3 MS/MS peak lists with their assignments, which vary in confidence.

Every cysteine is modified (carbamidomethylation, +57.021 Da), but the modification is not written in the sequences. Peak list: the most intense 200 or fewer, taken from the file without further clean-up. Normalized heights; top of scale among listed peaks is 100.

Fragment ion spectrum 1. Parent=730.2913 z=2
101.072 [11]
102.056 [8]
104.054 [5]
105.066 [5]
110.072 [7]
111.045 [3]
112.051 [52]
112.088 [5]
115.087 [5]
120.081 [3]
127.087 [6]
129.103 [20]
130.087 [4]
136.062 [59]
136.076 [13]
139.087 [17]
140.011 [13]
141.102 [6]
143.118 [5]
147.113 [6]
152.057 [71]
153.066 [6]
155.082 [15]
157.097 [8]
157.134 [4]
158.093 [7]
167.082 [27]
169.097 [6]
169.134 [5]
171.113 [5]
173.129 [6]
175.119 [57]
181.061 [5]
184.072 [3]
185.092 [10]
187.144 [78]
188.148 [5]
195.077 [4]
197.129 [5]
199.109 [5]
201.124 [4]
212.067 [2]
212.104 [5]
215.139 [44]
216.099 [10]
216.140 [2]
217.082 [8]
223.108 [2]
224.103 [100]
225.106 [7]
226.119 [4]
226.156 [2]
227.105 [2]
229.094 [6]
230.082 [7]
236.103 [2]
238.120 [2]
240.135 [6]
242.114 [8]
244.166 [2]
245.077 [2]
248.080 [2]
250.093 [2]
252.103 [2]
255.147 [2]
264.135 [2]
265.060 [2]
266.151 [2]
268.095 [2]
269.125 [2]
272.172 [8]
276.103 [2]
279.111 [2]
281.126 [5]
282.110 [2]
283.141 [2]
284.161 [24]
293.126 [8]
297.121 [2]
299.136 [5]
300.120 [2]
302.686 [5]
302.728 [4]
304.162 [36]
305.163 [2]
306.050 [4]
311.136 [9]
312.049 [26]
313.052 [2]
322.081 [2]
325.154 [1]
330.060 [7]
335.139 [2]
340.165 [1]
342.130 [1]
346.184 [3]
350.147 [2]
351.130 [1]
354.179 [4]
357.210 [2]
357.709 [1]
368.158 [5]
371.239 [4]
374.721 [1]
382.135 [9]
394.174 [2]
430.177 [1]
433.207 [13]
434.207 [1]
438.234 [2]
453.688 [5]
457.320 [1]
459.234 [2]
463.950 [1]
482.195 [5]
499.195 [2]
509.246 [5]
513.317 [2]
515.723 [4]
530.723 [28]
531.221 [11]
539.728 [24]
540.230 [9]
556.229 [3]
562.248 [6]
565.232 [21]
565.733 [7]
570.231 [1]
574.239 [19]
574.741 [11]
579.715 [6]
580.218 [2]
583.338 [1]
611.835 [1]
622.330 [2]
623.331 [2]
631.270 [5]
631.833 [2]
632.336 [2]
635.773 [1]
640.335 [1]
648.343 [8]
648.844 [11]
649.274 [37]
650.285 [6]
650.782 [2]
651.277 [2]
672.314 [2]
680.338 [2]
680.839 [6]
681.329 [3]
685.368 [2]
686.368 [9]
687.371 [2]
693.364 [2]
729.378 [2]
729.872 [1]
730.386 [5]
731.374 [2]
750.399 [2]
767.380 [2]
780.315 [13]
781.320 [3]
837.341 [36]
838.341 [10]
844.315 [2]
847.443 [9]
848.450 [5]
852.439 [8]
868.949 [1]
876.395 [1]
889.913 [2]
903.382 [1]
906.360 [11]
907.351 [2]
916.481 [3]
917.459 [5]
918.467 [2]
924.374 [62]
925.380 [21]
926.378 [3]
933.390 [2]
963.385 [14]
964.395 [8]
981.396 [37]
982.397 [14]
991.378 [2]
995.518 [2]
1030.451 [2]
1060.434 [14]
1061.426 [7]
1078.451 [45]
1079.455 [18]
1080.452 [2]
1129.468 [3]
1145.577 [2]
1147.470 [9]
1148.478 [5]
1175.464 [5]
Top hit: TLS[Phospho]PGSGMSEEER - confident
PTMs: phosphorylation on S3 | Formula: C54H91N16O27PS | Source protein: Uncharacterized protein (NCU00541, V5IQL3) | Organism: Neurospora crassa
Identified fragments: 175.12 is y1, 304.16 is y2, 433.21 is y3, 562.25 is y4, 649.27 is y5, 780.32 is y6, 837.34 is y7, 924.37 is y8, 981.40 is y9, 1078.45 is y10, 539.73 is y10^2+, 215.14 is b2, 382.14 is b3, 158.09 is y1-17, 631.27 is y5-18, 906.36 is y8-18, 907.35 is y8-17, 453.69 is y8-18^2+, 963.39 is y9-18, 482.20 is y9-18^2+, 1060.43 is y10-18, 530.72 is y10-18^2+, 1147.47 is y11-98, 574.24 is y11-98^2+, 197.13 is b2-18, 284.16 is b3-98, 438.23 is b5-98, 187.14 is a2, 127.09 is PG-28 internal, 155.08 is PG internal, 217.08 is SE internal, 224.10 is PGS-18 internal, 242.11 is PGS internal, 265.06 is S[Phospho]P internal, 276.10 is SGM internal, 299.14 is PGSG internal, 322.08 is S[Phospho]PG internal, 430.18 is PGSGM internal, 102.06 is imm E, 104.05 is imm M, 112.09 is imm R-17, 188.15 is a2 isotope, 216.14 is b2 isotope, 225.11 is PGS-18 internal isotope, 305.16 is y2 isotope, 434.21 is y3 isotope, 531.22 is y10-18^2+ isotope, 540.23 is y10^2+ isotope, 574.74 is y11-98^2+ isotope, 781.32 is y6 isotope, 838.34 is y7 isotope, 925.38 is y8 isotope, 926.38 is y8 2nd isotope, 964.40 is y9-18 isotope, 982.40 is y9 isotope, 1079.46 is y10 isotope, 1080.45 is y10 2nd isotope, 1148.48 is y11-98 isotope

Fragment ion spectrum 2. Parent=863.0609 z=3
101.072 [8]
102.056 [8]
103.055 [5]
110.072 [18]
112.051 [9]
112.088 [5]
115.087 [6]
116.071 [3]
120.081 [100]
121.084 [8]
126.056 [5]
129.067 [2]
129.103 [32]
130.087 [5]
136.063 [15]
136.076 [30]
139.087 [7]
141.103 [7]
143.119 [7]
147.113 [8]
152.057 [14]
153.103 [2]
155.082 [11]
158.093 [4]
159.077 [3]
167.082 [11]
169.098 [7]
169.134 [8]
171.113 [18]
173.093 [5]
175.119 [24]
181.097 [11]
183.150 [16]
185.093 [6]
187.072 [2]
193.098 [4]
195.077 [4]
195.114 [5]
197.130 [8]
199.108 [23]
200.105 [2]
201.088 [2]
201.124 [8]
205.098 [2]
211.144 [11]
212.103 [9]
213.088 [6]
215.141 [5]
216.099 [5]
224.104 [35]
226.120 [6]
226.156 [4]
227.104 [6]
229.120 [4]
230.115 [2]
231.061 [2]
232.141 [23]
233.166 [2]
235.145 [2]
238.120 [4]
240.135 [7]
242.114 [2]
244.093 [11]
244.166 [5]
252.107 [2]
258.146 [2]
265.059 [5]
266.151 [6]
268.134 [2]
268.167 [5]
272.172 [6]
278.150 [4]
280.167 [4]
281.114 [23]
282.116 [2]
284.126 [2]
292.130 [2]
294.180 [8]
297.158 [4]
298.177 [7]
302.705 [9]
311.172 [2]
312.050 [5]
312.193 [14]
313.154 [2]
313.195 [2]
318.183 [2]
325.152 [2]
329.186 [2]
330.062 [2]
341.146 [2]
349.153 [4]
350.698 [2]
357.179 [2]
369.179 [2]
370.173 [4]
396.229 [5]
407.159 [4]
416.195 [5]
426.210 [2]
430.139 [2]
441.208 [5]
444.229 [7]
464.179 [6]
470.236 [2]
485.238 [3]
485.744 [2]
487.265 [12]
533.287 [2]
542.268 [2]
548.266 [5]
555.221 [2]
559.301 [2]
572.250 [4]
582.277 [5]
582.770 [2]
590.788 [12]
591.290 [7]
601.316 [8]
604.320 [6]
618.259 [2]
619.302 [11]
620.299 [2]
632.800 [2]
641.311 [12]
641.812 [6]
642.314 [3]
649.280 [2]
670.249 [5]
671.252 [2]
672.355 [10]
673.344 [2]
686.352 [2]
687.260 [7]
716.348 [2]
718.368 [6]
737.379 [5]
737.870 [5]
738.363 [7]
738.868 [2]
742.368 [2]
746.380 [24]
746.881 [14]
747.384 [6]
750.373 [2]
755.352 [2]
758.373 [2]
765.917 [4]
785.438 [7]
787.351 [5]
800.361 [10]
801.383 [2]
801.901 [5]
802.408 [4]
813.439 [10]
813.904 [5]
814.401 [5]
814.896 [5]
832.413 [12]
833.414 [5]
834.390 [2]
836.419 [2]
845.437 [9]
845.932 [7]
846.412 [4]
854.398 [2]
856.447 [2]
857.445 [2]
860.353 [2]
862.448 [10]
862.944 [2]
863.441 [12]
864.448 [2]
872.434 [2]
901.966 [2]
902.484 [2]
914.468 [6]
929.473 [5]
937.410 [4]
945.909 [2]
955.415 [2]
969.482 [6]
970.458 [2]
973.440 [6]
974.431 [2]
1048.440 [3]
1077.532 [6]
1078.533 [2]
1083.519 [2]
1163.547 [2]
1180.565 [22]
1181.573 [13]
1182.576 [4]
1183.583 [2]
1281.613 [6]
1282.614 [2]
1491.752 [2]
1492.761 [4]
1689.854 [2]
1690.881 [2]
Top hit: S[Phospho]PGGYQDIPTPITPNHNVAMNQR - probable
PTMs: phosphorylation on S1 | Formula: C107H168N33O38PS | Source protein: C2 domain-containing protein (NCU09847, V5INI3) | Organism: Neurospora crassa
Identified fragments: 175.12 is y1, 548.27 is y4, 619.30 is y5, 718.37 is y6, 832.41 is y7, 969.48 is y8, 485.24 is y8^2+, 1083.52 is y9, 542.27 is y9^2+, 1180.57 is y10, 590.79 is y10^2+, 1281.61 is y11, 641.31 is y11^2+, 1491.75 is y13, 746.38 is y13^2+, 1689.85 is y15, 845.44 is y15^2+, 901.97 is y16^2+, 265.06 is b2, 158.09 is y1-17, 1163.55 is y10-17, 582.28 is y10-17^2+, 632.80 is y11-17^2+, 737.38 is y13-18^2+, 737.87 is y13-17^2+, 836.42 is y15-18^2+, 167.08 is b2-98, 224.10 is b3-98, 572.25 is b6-98, 800.36 is b8-98, 212.10 is PGG internal, 294.18 is IPT-18 internal, 312.19 is IPT internal, 313.15 is TPN internal, 349.15 is GYQ internal, 357.18 is QDI internal, 407.16 is YQD internal, 416.20 is NVAM internal, 464.18 is GYQD internal, 101.07 is imm Q, 110.07 is imm H, 112.09 is imm R-17, 136.08 is imm Y, 313.20 is IPT internal isotope, 485.74 is y8^2+ isotope, 591.29 is y10^2+ isotope, 641.81 is y11^2+ isotope, 642.31 is y11^2+ 2nd isotope, 746.88 is y13^2+ isotope, 747.38 is y13^2+ 2nd isotope, 833.41 is y7 isotope, 845.93 is y15^2+ isotope, 1181.57 is y10 isotope, 1182.58 is y10 2nd isotope, 1183.58 is y10 3rd isotope, 1282.61 is y11 isotope

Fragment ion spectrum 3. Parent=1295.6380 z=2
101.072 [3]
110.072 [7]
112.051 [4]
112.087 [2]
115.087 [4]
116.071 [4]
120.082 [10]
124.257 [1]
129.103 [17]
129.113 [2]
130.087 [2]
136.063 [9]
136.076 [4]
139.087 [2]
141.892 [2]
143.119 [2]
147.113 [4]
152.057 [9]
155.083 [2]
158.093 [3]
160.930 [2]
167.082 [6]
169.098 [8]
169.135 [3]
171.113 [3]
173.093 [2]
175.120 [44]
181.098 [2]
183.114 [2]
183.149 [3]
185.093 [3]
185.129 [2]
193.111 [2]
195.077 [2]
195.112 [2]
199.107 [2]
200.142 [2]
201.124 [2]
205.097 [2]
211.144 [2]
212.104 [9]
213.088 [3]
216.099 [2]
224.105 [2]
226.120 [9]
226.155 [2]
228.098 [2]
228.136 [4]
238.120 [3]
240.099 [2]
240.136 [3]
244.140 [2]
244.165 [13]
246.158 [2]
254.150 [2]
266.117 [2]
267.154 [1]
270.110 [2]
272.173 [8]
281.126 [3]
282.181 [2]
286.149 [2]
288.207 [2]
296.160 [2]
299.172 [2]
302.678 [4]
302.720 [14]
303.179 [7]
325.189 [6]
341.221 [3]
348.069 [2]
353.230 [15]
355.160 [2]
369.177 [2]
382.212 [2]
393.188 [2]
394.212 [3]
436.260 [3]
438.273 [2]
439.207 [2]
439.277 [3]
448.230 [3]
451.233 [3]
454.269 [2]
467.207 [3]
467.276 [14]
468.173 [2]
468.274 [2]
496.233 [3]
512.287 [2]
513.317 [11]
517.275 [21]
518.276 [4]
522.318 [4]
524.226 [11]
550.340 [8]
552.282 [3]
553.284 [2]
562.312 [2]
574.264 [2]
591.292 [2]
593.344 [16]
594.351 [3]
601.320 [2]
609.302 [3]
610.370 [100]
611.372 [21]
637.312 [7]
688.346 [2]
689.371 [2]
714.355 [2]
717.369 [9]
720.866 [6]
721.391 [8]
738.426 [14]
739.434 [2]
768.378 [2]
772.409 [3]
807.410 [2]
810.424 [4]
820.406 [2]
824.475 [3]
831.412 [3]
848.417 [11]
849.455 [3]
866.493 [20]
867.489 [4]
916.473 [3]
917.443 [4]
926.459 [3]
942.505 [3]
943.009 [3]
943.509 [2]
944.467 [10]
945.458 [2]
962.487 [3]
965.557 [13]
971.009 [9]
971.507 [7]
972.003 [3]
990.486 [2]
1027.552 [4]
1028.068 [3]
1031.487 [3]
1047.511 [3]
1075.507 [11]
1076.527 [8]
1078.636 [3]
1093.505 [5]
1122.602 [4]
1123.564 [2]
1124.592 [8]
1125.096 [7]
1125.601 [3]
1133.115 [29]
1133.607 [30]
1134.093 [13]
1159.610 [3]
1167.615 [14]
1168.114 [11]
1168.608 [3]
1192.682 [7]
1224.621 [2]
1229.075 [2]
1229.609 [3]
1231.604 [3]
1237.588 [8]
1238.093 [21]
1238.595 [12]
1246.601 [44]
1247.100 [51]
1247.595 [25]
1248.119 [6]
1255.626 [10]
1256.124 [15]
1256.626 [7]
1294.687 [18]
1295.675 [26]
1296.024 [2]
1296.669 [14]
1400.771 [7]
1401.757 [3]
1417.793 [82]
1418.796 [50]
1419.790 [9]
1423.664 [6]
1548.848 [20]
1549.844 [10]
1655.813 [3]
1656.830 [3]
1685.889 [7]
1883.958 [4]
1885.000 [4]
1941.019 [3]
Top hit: TGS[Phospho]PNLGPTHMPQNLVQQPPIQR - likely; else T[Phospho]GSPNLGPTHMPQNLVQQPPIQR - unlikely
Too few site-determining ions to place the modification firmly.
Source protein: BZIP transcription factor (NCU00223, U9W3A7) | Organism: Neurospora crassa
Identified fragments for the first candidate: 175.12 is y1, 303.18 is y2, 513.32 is y4, 610.37 is y5, 738.43 is y6, 866.49 is y7, 965.56 is y8, 1078.64 is y9, 1192.68 is y10, 1417.79 is y12, 1548.85 is y13, 1685.89 is y14, 942.51 is y16^2+, 1941.02 is y17, 971.01 is y17^2+, 1027.55 is y18^2+, 1133.12 is y20^2+, 158.09 is y1-17, 286.15 is y2-17, 593.34 is y5-17, 721.39 is y6-17, 849.46 is y7-17, 1400.77 is y12-17, 962.49 is y17-17^2+, 1124.59 is y20-17^2+, 1167.62 is y21-98^2+, 228.10 is b3-98, 552.28 is b6-98, 609.30 is b7-98, 807.41 is b9-98, 944.47 is b10-98, 1075.51 is b11-98, 990.49 is b19-98^2+, 1159.61 is b22-98^2+, 143.12 is LG-28 internal, 155.08 is GP internal, 171.11 is LG internal, 181.10 is PT-18 internal, 183.15 is PI-28 internal, 195.11 is PP internal, 199.11 is PT internal, 200.14 is NL-28 internal, 211.14 is PI internal, 212.10 is PN internal, 226.12 is PQ internal, 228.14 is NL internal, 325.19 is PNL internal, 341.22 is LVQ internal, 382.21 is PNLG internal, 393.19 is GPTH internal, 436.26 is QPPI internal, 451.23 is QQPP internal, 467.21 is PTHM internal, 101.07 is imm Q, 110.07 is imm H, 112.09 is imm R-17, 129.11 is imm R, 553.28 is b6-98 isotope, 594.35 is y5-17 isotope, 611.37 is y5 isotope, 739.43 is y6 isotope, 867.49 is y7 isotope, 943.01 is y16^2+ isotope, 943.51 is y16^2+ 2nd isotope, 971.51 is y17^2+ isotope, 972.00 is y17^2+ 2nd isotope, 1125.10 is y20-17^2+ isotope, 1125.60 is y20-17^2+ 2nd isotope, 1133.61 is y20^2+ isotope, 1168.11 is y21-98^2+ isotope, 1168.61 is y21-98^2+ 2nd isotope, 1418.80 is y12 isotope, 1419.79 is y12 2nd isotope, 1549.84 is y13 isotope

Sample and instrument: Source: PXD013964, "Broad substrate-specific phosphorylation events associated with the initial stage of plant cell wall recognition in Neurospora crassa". Sampled organism(s): Neurospora crassa. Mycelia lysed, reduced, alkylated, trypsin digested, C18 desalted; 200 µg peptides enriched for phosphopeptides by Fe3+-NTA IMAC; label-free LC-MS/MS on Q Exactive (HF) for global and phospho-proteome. Digest: trypsin.